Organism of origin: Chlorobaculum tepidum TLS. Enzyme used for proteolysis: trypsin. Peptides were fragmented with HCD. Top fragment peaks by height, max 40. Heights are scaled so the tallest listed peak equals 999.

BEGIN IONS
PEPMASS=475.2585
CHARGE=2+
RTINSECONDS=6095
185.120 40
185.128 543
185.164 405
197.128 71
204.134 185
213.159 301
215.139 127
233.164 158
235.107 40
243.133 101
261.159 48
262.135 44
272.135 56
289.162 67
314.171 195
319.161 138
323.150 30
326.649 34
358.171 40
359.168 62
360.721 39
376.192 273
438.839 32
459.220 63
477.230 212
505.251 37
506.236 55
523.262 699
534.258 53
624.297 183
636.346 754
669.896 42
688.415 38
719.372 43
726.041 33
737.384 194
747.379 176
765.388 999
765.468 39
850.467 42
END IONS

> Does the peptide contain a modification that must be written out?
No modification to report.

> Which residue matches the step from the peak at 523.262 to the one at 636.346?
The residue matching the gap of 113.084 is leucine or isoleucine (L/I), residue mass 113.084.

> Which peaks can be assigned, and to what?
289.162 [y2], 376.192 [y3], 523.262 [y4], 262.135 [y4²⁺], 636.346 [y5], 765.388 [y6], 185.128 [b2], 314.171 [b3], 272.135 [y2-NH3], 359.168 [y3-NH3], 505.251 [y4-H2O], 506.236 [y4-NH3], 747.379 [y6-H2O], 215.139 [internal LE-CO], 233.164 [internal LF-CO], 235.107 [internal FS], 243.133 [internal LE], 261.159 [internal LF]

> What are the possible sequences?
ALELFSNR, 0.99

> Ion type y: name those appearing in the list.
y2, y3, y4, y5 and y6.

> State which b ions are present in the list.
b2 and b3.